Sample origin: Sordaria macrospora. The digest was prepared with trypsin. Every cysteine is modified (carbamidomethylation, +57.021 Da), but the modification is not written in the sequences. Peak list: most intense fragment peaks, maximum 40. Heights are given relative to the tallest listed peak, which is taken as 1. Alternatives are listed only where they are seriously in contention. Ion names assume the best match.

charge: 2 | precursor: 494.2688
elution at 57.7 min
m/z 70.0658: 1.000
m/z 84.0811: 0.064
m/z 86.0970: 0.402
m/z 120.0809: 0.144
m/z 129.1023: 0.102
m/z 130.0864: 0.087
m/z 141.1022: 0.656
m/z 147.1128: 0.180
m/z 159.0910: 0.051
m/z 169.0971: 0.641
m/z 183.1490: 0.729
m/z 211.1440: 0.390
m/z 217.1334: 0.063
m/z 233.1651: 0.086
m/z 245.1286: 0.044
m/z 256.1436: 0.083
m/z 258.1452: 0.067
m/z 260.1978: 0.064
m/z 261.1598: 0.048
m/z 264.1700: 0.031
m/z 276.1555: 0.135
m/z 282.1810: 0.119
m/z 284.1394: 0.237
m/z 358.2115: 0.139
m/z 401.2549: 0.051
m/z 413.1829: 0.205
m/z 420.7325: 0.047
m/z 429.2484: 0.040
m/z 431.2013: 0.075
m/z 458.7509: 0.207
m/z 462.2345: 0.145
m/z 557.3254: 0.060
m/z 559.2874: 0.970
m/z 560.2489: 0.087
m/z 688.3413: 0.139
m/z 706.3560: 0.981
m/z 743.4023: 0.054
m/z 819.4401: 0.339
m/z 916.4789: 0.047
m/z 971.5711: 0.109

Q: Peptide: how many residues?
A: 8 residues.

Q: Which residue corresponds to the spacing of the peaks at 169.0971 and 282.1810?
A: The gap is 113.0839, which matches leucine or isoleucine (L/I), residue mass 113.0841.

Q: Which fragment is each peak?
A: 147.1128 (y1), 276.1555 (y2), 462.2345 (y3), 559.2874 (y4), 706.3560 (y5), 819.4401 (y6), 458.7509 (y7++), 169.0971 (b2), 282.1810 (b3), 429.2484 (b4), 129.1023 (y1-H2O), 130.0864 (y1-NH3), 258.1452 (y2-H2O), 688.3413 (y5-H2O), 264.1700 (b3-H2O), 141.1022 (a2), 401.2549 (a4), 183.1490 (internal PI-CO), 211.1440 (internal PI), 217.1334 (internal FP-CO), 233.1651 (internal IF-CO), 245.1286 (internal FP), 256.1436 (internal PW-CO), 261.1598 (internal IF), 284.1394 (internal PW), 358.2115 (internal PIF), 413.1829 (internal PWE), 560.2489 (internal FPWE), 70.0658 (Imm-P), 84.0811 (Imm-K-NH3), 86.0970 (Imm-L/I), 120.0809 (Imm-F), 159.0910 (Imm-W)

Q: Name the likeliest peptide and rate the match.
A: APIFPWEK 99%

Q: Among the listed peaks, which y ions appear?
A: y1, y2, y3, y4, y5, y6 and y7.

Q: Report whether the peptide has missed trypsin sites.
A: There are none.

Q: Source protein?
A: glycogenin glucosyltransferase (SMACR_06637, A0A8S8ZK61), residues 363 to 370.